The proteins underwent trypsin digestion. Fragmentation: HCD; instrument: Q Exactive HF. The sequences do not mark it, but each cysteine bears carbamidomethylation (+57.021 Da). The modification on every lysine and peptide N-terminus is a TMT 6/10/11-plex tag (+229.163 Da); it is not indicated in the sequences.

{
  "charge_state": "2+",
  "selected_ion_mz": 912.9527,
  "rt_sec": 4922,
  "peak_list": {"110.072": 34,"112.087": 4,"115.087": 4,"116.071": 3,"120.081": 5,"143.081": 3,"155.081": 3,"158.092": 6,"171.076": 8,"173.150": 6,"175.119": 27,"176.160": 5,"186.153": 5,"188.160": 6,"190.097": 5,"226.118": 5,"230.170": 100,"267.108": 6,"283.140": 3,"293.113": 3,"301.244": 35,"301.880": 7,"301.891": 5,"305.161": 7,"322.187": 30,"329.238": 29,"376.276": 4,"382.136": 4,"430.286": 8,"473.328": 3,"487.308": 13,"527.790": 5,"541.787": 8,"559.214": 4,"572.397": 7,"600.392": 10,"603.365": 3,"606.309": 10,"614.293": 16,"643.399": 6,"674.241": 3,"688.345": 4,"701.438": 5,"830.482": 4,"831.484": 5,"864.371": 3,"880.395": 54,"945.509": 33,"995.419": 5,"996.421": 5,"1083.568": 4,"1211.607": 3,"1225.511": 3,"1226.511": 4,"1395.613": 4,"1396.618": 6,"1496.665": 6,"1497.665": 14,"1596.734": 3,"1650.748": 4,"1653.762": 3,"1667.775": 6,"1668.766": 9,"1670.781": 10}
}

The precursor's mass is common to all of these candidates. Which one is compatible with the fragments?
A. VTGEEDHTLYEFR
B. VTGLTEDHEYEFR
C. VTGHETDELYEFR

Choice B (VTGLTEDHEYEFR). b and y ions matched in the spectrum: 10 for A, 18 for B and 10 for C.

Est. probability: 0.99
Assigned peaks:
- imm. H, 110.072
- imm. R-NH3, 112.087
- imm. F, 120.081
- y1-NH3, 158.092
- y1, 175.119
- cleaved tag, 230.170
- int. HE, 267.108
- int. EY, 293.113
- a1, 301.244
- y2-NH3, 305.161
- y2, 322.187
- b1, 329.238
- int. EDH, 382.136
- b2, 430.286
- b3, 487.308
- b8^2, 541.787
- int. HEYE, 559.214
- a4, 572.397
- b4, 600.392
- b9^2, 606.309
- y4, 614.293
- b5, 701.438
- b6, 830.482
- y6, 880.395
- b7, 945.509
- y7, 995.419
- y7 iso1, 996.421
- b9, 1211.607
- y9, 1225.511
- y9 iso1, 1226.511
- y11, 1395.613
- y11 iso1, 1396.618
- y12, 1496.665